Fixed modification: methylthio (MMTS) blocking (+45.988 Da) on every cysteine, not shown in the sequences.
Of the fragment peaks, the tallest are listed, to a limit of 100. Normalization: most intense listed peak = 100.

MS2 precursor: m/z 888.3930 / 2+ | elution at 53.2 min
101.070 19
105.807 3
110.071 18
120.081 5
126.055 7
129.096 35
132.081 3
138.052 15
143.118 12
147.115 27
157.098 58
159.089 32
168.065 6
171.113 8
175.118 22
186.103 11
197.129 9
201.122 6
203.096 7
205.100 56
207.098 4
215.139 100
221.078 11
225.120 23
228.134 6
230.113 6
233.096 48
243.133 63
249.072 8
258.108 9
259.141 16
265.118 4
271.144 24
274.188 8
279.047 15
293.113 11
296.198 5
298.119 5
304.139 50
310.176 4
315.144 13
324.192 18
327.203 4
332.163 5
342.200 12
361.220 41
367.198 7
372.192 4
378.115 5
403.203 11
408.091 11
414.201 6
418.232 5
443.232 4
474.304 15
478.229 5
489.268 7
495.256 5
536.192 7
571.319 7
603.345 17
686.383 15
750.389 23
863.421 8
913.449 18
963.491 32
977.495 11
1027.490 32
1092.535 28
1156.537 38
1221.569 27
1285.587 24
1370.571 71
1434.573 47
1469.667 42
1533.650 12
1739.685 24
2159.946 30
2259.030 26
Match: EIVCEENYM(+15.99)EISVR
Chance of being right: 0.90
Alternative assignments: none
Chemical formula: C73H118N18O27S3; Precursor error: +7.8 ppm; Cleavages seen: 12 of 13; Protein: Zona pellucida AX (ZPAX, A0A1S6PDB2); Protein positions: 13-26; Neutral mass: 1774.771 Da
Fragment matches: y1 = 175.118, a2 = 215.139, b2-H2O = 225.120, b2 = 243.133, y2 = 274.188, b3-H2O = 324.192, b3 = 342.200, y3 = 361.220, internal VCE = 378.115, internal CEE = 408.091, y4 = 474.304, y5 = 603.345, y6-CH4SO = 686.383, y6 = 750.389, y7 = 913.449, y8-CH4SO = 963.491, y8 = 1027.490, y9-CH4SO = 1092.535, y9 = 1156.537, y10-CH4SO = 1221.569, y10 = 1285.587, y11-CH4SO = 1370.571, y11 = 1434.573, y12 = 1533.650

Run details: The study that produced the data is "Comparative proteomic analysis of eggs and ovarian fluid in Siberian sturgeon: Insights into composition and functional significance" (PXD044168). The sample was prepared from Acipenser baerii. The protease here was trypsin. The peptides were measured on Orbitrap Exploris 480.